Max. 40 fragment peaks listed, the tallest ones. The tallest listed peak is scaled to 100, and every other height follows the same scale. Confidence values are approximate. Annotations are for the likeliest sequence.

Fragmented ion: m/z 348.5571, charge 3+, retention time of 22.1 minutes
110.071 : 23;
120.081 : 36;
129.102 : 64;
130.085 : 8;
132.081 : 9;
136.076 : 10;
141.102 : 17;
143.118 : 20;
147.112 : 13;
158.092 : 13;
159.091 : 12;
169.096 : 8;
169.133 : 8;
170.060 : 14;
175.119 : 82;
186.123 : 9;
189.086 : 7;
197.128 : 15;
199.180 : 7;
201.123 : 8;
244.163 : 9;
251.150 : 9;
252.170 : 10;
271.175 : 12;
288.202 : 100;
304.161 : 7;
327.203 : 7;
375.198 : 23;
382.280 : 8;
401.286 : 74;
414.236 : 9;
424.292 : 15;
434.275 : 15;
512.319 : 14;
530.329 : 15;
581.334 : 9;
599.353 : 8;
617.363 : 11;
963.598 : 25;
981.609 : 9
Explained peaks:
175.119,y1
288.202,y2
401.286,y3
530.329,y4
617.363,y5
186.123,b1
158.092,y1-17
271.175,y2-17
512.319,y4-18
599.353,y5-18
201.123,int(LS)
Call: (+57.02)-KKLSELLR
Confidence: tentative
Not ruled out: K(+57.02)KLSELLR - doubtful; KK(+57.02)LSELLR - doubtful
The peaks do not settle the modification site.
Precursor neutral mass: 1042.649 Da

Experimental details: The sample analysed here came from Homo sapiens. Proteins were digested with trypsin. Data were collected on Q Exactive.